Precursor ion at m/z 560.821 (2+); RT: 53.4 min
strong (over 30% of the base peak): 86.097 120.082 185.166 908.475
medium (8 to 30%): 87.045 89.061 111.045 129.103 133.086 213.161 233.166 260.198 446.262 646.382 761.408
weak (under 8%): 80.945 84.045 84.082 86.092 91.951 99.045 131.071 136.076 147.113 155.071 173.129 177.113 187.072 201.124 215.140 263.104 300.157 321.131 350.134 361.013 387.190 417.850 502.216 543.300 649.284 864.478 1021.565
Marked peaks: 147.113 is y1 +K; 260.198 is y2 +I; 446.262 is y4 +GE; 646.382 is y6 +SL; 761.408 is y7 +D; 908.475 is y8 +F; 1021.565 is y9 +L; 213.161 is b2 +VL; 129.103 is y1-H2O; 185.166 is a2; 173.129 is int(SL-CO); 187.072 is int(GE); 201.124 is int(SL); 263.104 is int(FD); 300.157 is int(LGE); 350.134 is int(FDS); 387.190 is int(SLGE); 84.045 is E-H2O immonium; 84.082 is K-NH3 immonium; 86.097 is L/I immonium; 120.082 is F immonium
Plausible peptides:
1) VLFDSLGEIK	0.99
Mods: none
Formula: C52H85N11O16
Monoisotopic mass: 1119.6176 Da
Bond coverage: 7 of 9
Protein's organism: Dictyostelium discoideum
Residues the ladder does not order: S5-L6, G7-E8

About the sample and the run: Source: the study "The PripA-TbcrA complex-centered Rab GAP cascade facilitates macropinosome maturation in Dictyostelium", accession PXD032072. Derived from Dictyostelium discoideum. Digestion enzyme: trypsin. Spectra were acquired by HCD fragmentation; the instrument was Q Exactive.